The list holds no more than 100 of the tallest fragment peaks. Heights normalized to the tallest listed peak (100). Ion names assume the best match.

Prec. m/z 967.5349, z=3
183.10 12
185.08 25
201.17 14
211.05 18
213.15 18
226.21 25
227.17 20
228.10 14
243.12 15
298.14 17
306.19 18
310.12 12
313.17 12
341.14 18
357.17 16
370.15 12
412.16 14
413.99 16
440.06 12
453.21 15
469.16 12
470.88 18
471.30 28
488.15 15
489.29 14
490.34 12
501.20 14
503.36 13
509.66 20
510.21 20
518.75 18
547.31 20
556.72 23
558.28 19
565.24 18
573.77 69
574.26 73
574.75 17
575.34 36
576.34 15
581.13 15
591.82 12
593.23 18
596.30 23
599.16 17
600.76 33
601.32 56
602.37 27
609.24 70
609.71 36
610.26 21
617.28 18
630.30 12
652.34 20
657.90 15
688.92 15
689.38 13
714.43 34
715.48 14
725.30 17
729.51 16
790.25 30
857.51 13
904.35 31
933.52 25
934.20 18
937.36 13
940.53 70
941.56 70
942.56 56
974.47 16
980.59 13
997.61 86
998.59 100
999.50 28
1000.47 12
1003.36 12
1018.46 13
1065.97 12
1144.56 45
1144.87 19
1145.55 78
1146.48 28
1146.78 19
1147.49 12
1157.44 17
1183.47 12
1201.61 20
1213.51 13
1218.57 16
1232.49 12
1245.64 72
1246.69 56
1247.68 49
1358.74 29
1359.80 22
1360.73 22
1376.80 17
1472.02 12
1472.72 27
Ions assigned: 488.15 is y4 | 601.32 is y5 +I | 714.43 is y6 +L | 940.53 is y8 +PE | 470.88 is y8(2+) | 997.61 is y9 +G | 1144.56 is y10 +F | 1245.64 is y11 +T | 1358.74 is y12 +L | 213.15 is b2 +VI | 310.12 is b3 +P | 510.21 is b5 +LS | 1213.51 is b11-17 | 185.08 is a2 | 596.30 is a6 | 974.47 is a9 | 602.37 is y5 isotope | 1246.69 is y11 isotope | 1359.80 is y12 isotope
Top candidate: VIPLSNYSQNNQALLTFGPELISLLR 0.99
Calculated monoisotopic mass: 2899.5807 Da
Mass error: +0.7 ppm
Share of listed intensity explained: 26%
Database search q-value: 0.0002
Measured neutral mass: 2899.583 Da

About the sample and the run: In terms of species, the sample is from Trichodesmium erythraeum IMS101. The proteins underwent trypsin digestion. Note that the instrument was Orbitrap Fusion. Fragment m/z values are accurate only to about 0.5.